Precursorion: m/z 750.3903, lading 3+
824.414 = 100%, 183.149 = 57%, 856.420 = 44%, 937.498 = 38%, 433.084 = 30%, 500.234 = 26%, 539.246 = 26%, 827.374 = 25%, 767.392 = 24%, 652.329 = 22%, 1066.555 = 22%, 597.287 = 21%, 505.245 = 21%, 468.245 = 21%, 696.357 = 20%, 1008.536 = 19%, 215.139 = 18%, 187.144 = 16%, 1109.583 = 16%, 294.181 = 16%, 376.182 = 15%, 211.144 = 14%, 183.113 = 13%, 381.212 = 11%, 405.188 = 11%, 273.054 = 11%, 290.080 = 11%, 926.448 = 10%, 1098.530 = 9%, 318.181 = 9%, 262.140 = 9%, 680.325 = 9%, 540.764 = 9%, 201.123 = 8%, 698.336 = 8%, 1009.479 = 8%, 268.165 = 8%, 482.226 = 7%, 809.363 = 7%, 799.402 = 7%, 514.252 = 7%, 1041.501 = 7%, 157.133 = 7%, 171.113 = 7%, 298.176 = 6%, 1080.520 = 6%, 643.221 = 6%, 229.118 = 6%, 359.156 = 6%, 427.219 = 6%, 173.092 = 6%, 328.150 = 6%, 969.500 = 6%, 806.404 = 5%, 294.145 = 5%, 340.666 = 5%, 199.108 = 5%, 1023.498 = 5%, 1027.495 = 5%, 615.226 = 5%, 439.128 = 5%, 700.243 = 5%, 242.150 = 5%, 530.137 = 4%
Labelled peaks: 187.144 is a2+, 215.139 is b2+, 242.150 is int. AIG, 294.181 is y2+, 298.176 is int. PLS, 328.150 is int. PTE, 381.212 is y3+, 427.219 is int. PTEV, 468.245 is y4+, 500.234 is int. PLSSD, 597.287 is y5+, 696.357 is y6+, 767.392 is y7+, 806.404 is y8-H2O+, 824.414 is y8+, 937.498 is y9+, 1008.536 is y10+, 1023.498 is b10-H2O+, 1041.501 is b10+, 1109.583 is y11+
Best match: LTPLSSDPTEVTAIGAVESSFK
Assignment confidence: 0.99
Also possible: none in contention
Chemical formula: C99H161N23O36
Species: Dicentrarchus labrax
Precursor neutral mass: 2248.149 Da
Residues the ladder does not order: L1-T2, P3-E10, F21-K22

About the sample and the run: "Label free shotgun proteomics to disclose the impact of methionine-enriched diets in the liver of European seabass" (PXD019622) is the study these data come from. Organism of origin: Dicentrarchus labrax. The sample: material: liver; time: 85 days of feeding. The enzyme used for digestion was trypsin. Acquisition instrument: Q Exactive.